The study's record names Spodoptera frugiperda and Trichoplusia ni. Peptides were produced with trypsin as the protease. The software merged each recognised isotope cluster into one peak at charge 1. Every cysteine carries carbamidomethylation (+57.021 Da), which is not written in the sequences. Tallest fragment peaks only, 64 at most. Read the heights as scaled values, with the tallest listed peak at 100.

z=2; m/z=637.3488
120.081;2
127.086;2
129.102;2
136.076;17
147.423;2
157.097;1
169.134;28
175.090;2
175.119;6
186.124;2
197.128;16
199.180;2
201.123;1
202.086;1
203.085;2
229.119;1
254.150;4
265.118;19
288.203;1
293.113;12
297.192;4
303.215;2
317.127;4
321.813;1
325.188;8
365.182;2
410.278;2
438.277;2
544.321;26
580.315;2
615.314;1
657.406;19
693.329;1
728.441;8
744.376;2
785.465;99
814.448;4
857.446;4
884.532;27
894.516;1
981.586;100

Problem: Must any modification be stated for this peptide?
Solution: No, there is none to report.

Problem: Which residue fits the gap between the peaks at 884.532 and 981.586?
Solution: A residue mass of 97.053, that of proline (P), matches the observed gap of 97.054.

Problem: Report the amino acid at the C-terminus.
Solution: Arginine, written R.

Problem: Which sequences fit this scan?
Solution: YEPVGALGAQLR (very high)

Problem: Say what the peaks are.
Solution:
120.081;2 [unassigned]
127.086;2 [unassigned]
129.102;2 [internal VG-CO]
136.076;17 [imm. Y]
147.423;2 [unassigned]
157.097;1 [internal VG]
169.134;28 [internal PV-CO]
175.090;2 [unassigned]
175.119;6 [y1]
186.124;2 [unassigned]
197.128;16 [internal PV]
199.180;2 [unassigned]
201.123;1 [unassigned]
202.086;1 [unassigned]
203.085;2 [unassigned]
229.119;1 [unassigned]
254.150;4 [internal PVG]
265.118;19 [a2]
288.203;1 [y2]
293.113;12 [b2]
297.192;4 [unassigned]
303.215;2 [unassigned]
317.127;4 [unassigned]
321.813;1 [unassigned]
325.188;8 [internal PVGA]
365.182;2 [unassigned]
410.278;2 [unassigned]
438.277;2 [unassigned]
544.321;26 [y5]
580.315;2 [unassigned]
615.314;1 [unassigned]
657.406;19 [y6]
693.329;1 [unassigned]
728.441;8 [y7]
744.376;2 [unassigned]
785.465;99 [y8]
814.448;4 [unassigned]
857.446;4 [unassigned]
884.532;27 [y9]
894.516;1 [unassigned]
981.586;100 [y10]